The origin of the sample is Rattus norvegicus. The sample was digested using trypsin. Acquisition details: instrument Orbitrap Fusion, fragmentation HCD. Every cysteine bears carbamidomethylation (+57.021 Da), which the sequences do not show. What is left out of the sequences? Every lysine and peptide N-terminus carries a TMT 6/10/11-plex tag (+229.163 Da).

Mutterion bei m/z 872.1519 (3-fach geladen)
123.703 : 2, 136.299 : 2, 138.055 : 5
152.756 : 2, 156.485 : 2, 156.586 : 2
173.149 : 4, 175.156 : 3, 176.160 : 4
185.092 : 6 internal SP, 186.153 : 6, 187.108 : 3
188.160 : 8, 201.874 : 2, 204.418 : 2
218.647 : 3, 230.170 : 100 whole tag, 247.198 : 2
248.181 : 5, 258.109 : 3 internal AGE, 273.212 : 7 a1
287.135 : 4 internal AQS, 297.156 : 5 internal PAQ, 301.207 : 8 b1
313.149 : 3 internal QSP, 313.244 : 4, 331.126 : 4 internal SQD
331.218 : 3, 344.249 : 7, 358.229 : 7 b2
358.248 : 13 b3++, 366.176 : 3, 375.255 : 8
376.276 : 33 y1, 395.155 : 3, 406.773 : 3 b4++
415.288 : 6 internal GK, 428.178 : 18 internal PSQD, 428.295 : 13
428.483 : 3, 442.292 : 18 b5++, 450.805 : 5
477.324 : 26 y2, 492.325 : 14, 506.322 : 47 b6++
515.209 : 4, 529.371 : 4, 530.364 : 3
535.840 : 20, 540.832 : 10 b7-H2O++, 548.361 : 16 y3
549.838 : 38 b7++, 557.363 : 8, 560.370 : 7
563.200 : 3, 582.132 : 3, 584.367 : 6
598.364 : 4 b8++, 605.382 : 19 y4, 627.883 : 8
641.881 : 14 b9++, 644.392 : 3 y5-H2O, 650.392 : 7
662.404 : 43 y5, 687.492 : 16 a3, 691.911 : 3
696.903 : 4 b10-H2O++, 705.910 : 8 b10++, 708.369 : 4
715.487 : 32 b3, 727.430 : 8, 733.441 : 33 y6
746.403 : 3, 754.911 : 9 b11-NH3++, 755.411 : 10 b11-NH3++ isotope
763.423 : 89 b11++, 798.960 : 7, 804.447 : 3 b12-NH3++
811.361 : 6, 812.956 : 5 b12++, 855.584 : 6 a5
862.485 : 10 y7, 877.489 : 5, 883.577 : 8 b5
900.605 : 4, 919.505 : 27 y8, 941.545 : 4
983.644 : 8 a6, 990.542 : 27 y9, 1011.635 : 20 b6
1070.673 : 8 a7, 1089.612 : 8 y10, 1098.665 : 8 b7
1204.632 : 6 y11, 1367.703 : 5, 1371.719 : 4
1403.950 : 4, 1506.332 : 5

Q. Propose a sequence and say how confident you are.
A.
1) AGKPAQSPSQDVAGEAGGATK (almost certain)

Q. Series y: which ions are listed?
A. y1, y2, y3, y4, y5, y6, y7, y8, y9, y10 and y11.

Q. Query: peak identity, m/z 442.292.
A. That peak, m/z 442.292, is b5++: the first 5 residues (AGKPA), charge 2+.

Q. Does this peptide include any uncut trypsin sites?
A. None.